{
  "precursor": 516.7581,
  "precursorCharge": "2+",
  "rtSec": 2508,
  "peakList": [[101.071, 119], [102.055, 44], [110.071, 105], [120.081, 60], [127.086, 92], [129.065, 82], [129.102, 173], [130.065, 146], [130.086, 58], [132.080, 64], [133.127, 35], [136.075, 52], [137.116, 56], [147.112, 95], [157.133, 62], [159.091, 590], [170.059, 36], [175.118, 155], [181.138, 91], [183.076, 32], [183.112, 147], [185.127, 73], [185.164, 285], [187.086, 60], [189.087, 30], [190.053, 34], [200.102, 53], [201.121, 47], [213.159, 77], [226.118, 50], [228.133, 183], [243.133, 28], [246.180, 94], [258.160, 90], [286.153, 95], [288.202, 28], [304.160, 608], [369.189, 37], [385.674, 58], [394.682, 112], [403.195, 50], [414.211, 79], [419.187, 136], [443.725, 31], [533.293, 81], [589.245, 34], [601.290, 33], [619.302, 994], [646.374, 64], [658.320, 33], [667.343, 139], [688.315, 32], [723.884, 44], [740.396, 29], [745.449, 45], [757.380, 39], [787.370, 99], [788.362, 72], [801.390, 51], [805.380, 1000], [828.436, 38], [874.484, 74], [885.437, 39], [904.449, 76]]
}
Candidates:
* GAVWTVDER: secure, 99%
Calculated mass: 1031.5036 Da | Explained intensity: 61% | Bond coverage: 6 of 8 | Source protein: Forkhead box protein P4 (FOXP4, Q8IVH2) | Observed mass: 1031.502 Da | Order not shown by the fragments: G1-A2, T5-V6
Assignments: 175.118 -> y1, 304.160 -> y2, 419.187 -> y3, 619.302 -> y5, 805.380 -> y6, 403.195 -> y6 2+, 904.449 -> y7, 129.065 -> b2, 228.133 -> b3, 414.211 -> b4, 286.153 -> y2-H2O, 601.290 -> y5-H2O, 787.370 -> y6-H2O, 394.682 -> y6-NH3 2+, 443.725 -> y7-H2O 2+, 101.071 -> a2, 183.112 -> internal-TV-H2O, 201.121 -> internal-TV, 102.055 -> E immonium, 159.091 -> W immonium

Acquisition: The sample under study is from Homo sapiens. Recorded for this sample: extract: whole proteome; method: triplex SILAC (light/medium/heavy), basic reversed-phase fractionation, Q Exactive; silac mix: light lenalidomide 1 uM, medium lenalidomide 10 uM, heavy DMSO; fraction: 15. Digestion: trypsin. Tandem mass spectra were obtained by HCD.